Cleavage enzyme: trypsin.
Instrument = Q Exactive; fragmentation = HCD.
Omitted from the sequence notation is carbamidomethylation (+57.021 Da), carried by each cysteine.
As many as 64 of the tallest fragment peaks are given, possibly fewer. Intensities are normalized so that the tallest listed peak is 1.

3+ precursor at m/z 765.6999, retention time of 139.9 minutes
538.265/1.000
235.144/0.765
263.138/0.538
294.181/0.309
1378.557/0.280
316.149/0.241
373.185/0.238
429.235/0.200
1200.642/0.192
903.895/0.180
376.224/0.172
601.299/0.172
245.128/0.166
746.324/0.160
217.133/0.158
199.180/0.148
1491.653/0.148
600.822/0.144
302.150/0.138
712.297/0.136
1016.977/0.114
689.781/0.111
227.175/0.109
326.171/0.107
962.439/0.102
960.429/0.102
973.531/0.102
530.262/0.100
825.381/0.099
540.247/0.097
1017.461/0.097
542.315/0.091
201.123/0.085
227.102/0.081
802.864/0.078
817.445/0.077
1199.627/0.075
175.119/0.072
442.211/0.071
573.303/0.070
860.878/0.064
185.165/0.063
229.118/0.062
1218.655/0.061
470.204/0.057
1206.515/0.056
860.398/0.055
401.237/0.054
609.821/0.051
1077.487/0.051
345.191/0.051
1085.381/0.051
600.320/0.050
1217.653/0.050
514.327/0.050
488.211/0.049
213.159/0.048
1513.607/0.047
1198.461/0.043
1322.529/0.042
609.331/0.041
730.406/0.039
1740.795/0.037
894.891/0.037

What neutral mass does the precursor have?
Computed: 2294.078 Da. Method: (m/z − 1.00728) × 3.

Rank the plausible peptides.
- YVILSDILGDEDHLGDMDFK: firm, 99%

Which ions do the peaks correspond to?
y2 294.181, y4 540.247, y6 712.297, y7 825.381, y8 962.439, y10 1206.515, y12 1378.557, y12++ 689.781, y13 1491.653, y13++ 746.324, y14++ 802.864, y16++ 903.895, y17++ 960.429, y18++ 1016.977, b2 263.138, b3 376.224, y16-H2O++ 894.891, b2-H2O 245.128, a2 235.144, int VI-CO 185.165, int IL-CO 199.180, int LS 201.123, int VI 213.159, int IL 227.175, int DI 229.118, int LSD 316.149, int ILSD 429.235

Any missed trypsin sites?
Zero missed sites.

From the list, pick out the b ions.
b2 and b3.